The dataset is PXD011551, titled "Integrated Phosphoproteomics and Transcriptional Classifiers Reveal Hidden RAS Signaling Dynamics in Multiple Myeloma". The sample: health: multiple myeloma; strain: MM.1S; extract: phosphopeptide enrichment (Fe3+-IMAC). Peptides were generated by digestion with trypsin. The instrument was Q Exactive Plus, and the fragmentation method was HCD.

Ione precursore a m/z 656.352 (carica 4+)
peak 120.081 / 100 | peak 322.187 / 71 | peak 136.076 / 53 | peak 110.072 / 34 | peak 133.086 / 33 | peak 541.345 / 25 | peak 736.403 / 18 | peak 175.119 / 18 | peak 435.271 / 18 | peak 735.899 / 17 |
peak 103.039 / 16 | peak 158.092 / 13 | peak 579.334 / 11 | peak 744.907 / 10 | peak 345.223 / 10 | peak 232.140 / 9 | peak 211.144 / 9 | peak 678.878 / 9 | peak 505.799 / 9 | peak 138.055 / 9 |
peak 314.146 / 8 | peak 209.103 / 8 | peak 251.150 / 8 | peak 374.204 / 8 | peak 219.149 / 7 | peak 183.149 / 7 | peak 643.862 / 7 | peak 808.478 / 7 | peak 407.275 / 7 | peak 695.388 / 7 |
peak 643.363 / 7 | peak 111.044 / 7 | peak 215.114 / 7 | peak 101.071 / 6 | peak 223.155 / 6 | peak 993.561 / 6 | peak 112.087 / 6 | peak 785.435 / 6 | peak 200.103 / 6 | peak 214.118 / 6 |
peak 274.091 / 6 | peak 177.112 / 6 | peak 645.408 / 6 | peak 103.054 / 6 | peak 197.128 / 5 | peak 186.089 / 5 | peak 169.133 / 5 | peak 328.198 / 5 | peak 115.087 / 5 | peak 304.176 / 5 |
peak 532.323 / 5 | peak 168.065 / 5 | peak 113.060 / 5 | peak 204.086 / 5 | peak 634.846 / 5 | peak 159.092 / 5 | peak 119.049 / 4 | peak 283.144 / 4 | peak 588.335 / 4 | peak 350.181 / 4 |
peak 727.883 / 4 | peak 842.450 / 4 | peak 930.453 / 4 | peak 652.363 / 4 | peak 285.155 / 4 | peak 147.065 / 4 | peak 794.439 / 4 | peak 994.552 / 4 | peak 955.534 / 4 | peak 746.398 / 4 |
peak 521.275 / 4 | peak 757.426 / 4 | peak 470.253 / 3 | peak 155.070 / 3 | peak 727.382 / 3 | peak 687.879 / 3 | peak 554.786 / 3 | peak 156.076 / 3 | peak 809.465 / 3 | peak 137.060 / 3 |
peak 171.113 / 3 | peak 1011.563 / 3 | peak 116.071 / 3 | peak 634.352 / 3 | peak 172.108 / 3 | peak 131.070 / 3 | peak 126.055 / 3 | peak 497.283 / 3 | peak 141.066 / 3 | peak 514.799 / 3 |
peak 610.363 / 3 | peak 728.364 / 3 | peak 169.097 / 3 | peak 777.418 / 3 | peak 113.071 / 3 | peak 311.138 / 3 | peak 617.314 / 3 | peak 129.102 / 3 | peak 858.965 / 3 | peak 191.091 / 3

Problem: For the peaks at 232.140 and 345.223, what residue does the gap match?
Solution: The match is leucine or isoleucine (L/I): gap 113.083, residue mass 113.084.

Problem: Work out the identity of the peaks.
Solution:
175.119 y1
232.140 y2
345.223 y3
541.345 y5
554.786 y9++
322.187 b3
435.271 b4
532.323 b5
645.408 b6
808.478 b7
955.534 b8
158.092 y1-NH3
215.114 y2-NH3
328.198 y3-NH3
610.363 y6-H3PO4
505.799 y9-H3PO4++
579.334 y10-H3PO4++
643.363 y11-H3PO4++
678.878 y12-H3PO4++
735.899 y13-H3PO4++
785.435 y14-H3PO4++
858.965 y15-H3PO4++
304.176 b3-H2O
407.275 a4
169.133 internal PV-CO
171.113 internal LG
172.108 internal AQ-CO
183.149 internal IP-CO
186.089 internal NA
197.128 internal PV
200.103 internal AQ
209.103 internal AH
211.144 internal IP
214.118 internal VN
223.155 internal HI-CO
251.150 internal HI
283.144 internal YF-CO
285.155 internal VNA
311.138 internal YF
314.146 internal NAQ
374.204 internal PLY
521.275 internal PLYF
101.071 Imm-Q
110.072 Imm-H
112.087 Imm-R-NH3
120.081 Imm-F
136.076 Imm-Y
643.862 y11-H3PO4++ isotope
736.403 y13-H3PO4++ isotope

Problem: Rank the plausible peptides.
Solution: IAHIPLYFVNAQFPRFS(ph)PVLGR (prob. 99%)

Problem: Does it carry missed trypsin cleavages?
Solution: It contains 1, located after R15.